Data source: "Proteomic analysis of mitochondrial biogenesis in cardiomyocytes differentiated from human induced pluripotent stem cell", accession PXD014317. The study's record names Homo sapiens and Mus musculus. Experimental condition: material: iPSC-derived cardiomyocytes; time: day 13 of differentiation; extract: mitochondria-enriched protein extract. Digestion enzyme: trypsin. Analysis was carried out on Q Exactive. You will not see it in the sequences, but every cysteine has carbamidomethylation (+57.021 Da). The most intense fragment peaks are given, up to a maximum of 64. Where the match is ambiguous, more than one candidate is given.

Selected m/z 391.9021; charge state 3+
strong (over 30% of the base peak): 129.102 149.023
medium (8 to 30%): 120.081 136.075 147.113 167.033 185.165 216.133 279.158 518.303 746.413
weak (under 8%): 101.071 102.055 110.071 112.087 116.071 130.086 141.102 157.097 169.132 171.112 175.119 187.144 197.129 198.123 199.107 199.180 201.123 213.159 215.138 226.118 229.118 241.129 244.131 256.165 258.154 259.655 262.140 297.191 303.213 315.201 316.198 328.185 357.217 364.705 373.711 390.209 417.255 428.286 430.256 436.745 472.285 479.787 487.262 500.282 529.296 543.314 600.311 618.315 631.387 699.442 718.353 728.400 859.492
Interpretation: KSVIDSLKQR
Certainty: 60%
Competing matches: KVSIDSLKQR (prob. 10%)
The order of two neighbouring residues is in doubt.
Fragment matches, taking the likeliest candidate: 101.071 -> immonium Q | 112.087 -> immonium R-NH3 | 175.119 -> y_1 | 198.123 -> b_2-H2O | 199.107 -> b_2-NH3 | 216.133 -> b_2 | 297.191 -> b_3-H2O | 315.201 -> b_3 | 316.198 -> y_5 2+ | 364.705 -> y_6-H2O 2+ | 373.711 -> y_6 2+ | 428.286 -> b_4 | 430.256 -> y_7 2+ | 479.787 -> y_8 2+ | 543.314 -> b_5 | 631.387 -> y_5 | 728.400 -> y_6-H2O | 746.413 -> y_6 | 859.492 -> y_7